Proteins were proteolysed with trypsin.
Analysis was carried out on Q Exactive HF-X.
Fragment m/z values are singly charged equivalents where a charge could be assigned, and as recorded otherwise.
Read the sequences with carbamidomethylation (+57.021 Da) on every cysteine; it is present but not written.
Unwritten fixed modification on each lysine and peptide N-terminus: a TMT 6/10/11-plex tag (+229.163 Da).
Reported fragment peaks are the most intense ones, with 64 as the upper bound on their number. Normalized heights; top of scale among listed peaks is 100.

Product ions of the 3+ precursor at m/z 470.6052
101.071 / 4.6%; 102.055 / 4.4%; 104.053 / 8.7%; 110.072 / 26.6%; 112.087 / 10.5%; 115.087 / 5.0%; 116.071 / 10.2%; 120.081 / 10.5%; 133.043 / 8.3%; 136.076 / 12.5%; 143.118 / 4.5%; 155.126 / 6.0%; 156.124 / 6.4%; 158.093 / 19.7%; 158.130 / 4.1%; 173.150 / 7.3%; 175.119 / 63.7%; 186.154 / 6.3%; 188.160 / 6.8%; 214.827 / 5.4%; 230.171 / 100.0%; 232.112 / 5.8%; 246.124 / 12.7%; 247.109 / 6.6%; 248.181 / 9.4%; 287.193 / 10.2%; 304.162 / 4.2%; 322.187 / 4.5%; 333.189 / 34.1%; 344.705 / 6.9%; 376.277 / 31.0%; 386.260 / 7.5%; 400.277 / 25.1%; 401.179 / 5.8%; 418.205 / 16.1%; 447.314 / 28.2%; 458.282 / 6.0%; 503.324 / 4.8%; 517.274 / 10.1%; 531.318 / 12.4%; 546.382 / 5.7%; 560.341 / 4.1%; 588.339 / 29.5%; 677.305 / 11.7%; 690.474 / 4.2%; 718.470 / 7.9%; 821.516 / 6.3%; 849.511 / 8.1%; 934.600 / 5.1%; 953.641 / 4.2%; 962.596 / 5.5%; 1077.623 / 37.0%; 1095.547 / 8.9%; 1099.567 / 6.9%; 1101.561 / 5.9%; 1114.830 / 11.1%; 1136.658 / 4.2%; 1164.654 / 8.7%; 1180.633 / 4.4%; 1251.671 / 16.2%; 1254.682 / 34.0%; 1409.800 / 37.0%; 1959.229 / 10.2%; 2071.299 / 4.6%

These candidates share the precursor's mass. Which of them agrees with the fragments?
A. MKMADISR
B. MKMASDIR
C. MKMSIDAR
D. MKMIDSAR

Answer: D

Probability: 98%
Fragment assignments: y1 at 175.119, y3 at 333.189, b2 at 718.470, b3 at 849.511, b4 at 962.596, b5 at 1077.623, b6 at 1164.654, y1-NH3 at 158.093, a2 at 690.474, a3 at 821.516, a4 at 934.600, a6 at 1136.658, prec at 1409.800, imm M at 104.053, imm R-NH3 at 112.087, cleaved tag at 230.171